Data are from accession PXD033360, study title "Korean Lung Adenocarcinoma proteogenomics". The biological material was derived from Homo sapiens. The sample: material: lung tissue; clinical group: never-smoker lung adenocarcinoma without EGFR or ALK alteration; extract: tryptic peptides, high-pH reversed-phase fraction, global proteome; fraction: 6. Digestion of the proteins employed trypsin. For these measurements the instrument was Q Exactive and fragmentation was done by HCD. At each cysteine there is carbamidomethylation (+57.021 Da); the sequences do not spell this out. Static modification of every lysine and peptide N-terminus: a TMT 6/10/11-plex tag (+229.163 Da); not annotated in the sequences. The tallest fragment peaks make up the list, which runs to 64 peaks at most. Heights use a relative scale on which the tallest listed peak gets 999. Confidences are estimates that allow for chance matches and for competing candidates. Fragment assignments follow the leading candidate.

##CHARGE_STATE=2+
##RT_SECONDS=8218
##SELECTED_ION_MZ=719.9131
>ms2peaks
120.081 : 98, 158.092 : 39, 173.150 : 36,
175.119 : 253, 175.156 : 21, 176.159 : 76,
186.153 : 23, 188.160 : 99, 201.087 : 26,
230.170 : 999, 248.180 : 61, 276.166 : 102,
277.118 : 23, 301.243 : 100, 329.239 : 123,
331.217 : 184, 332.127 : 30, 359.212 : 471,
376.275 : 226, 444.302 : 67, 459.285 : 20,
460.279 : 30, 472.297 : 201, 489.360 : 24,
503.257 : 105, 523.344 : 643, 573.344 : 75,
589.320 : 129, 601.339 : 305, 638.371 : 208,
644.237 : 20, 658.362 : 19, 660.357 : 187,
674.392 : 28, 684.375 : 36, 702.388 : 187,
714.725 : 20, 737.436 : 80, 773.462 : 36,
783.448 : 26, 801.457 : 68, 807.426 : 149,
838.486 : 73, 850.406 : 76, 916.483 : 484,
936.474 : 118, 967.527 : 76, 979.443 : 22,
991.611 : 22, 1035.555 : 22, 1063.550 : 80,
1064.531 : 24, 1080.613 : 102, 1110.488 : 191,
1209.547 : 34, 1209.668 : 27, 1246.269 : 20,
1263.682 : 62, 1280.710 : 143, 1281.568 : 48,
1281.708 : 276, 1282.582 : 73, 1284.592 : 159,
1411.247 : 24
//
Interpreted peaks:
  376.275 y1
  523.344 y2
  638.371 y3
  737.436 y4
  838.486 y5
  967.527 y6
  1080.613 y7
  359.212 b1
  472.297 b2
  601.339 b3
  702.388 b4
  801.457 b5
  916.483 b6
  1063.550 b7
  684.375 b4-H2O
  783.448 b5-H2O
  331.217 a1
  444.302 a2
  573.344 a3
  674.392 a4
  773.462 a5
  1035.555 a7
  120.081 Imm-F
  230.170 tag ion
Best match: ELETVDFK (secure, 99%)
Chemical formula: C60[13C]8H109N11[15N]2O20
Mass error: -0.3 ppm
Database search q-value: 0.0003
Organism: Homo sapiens
Residues whose order the peaks leave open: none
Probably co-isolated: VMEAFEQAER (2+), giving y1 175.119, b2 460.279, y4 503.257, b3 589.320, b4 660.357, b5 807.426, y7 850.406, b6 936.474, y8 979.443, b7 1064.531, y9 1110.488